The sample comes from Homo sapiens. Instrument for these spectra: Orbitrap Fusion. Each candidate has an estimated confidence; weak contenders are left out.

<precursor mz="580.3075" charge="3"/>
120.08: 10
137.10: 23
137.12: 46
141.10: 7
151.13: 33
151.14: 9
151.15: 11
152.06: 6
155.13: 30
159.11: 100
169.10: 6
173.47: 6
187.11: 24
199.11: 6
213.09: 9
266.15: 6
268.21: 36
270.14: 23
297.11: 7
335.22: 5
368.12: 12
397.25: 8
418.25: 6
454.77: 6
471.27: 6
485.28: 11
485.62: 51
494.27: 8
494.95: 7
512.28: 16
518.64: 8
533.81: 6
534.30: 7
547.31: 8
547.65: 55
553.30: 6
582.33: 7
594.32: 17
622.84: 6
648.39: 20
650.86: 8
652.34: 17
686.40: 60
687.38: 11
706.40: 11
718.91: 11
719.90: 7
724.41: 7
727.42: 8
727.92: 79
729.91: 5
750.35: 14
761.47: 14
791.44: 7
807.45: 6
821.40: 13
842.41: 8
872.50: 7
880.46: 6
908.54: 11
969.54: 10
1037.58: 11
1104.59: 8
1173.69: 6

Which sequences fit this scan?
SVT[Phospho]PTK[Label:13C(6)15N(2)]EFLK[Label:13C(6)15N(2)]DEIK[Label:13C(6)15N(2)]
Chance of being right: 0.98

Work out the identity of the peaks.
- 155.13: y1
- 268.21: y2
- 397.25: y3
- 512.28: y4
- 648.39: y5
- 761.47: y6
- 908.54: y7
- 454.77: y7(2+)
- 1037.58: y8
- 1173.69: y9
- 686.40: y11(2+)
- 187.11: b2
- 368.12: b3
- 137.12: y1-H2O
- 494.27: y4-H2O
- 727.92: y12-H3PO4(2+)
- 169.10: b2-H2O
- 270.14: b3-H3PO4
- 880.46: b8-H3PO4
- 622.84: b11-H3PO4(2+)
- 159.11: a2
- 547.65: precursor-H3PO4(3+)
- 199.11: int. PT
- 335.22: int. PTK[Label:13C(6)15N(2)]
- 724.41: int. PTK[Label:13C(6)15N(2)]EFL
- 120.08: immonium F

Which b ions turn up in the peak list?
b2 and b3.

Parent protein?
Remodeling and spacing factor 1 (RSF1, Q96T23), residues 406 to 419.

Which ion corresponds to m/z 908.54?
m/z 908.54: y7, the last 7 residues (FLKDEIK), charge 1+.